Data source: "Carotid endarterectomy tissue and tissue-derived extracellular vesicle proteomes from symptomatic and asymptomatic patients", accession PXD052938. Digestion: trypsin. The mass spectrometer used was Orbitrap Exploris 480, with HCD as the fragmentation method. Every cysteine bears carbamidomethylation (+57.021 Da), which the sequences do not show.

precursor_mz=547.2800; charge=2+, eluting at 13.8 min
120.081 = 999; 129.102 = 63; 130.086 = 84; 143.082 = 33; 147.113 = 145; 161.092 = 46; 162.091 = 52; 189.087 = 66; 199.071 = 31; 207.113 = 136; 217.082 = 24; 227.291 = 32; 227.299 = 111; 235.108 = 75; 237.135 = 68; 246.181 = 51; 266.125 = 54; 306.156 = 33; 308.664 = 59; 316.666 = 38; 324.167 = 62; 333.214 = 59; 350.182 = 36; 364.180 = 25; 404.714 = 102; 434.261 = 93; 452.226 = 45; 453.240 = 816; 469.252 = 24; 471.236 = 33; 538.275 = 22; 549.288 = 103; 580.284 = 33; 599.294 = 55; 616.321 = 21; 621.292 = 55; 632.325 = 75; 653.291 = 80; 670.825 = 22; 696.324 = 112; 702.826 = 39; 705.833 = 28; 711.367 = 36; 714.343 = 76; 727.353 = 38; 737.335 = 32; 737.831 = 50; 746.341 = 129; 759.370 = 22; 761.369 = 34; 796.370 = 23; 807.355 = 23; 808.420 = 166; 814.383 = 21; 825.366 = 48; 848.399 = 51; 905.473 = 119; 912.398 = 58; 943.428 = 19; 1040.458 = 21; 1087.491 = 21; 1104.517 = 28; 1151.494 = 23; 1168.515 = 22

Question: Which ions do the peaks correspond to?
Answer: {"147.11": "y1", "246.18": "y2", "333.21": "y3", "711.37": "y7", "808.42": "y8", "404.71": "y8++", "905.47": "y9", "453.24": "y9++", "189.09": "b2", "129.10": "y1-H2O", "130.09": "y1-NH3", "161.09": "a2", "538.28": "precursor-H2O++"}

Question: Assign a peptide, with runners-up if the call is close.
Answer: STPPSAYGSVK - secure, 99%

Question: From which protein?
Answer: Annexin A2 (ANXA2, P07355), residues 18 to 28 (shared; other genes: 1).

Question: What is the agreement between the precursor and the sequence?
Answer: Theoretical m/z = 547.2798, thus error = +0.3 ppm.

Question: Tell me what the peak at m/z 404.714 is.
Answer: At m/z 404.714 the ion is y8++, which denotes the last 8 residues (PSAYGSVK), charge 2+.

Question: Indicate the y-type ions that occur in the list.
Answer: y1, y2, y3, y7, y8 and y9.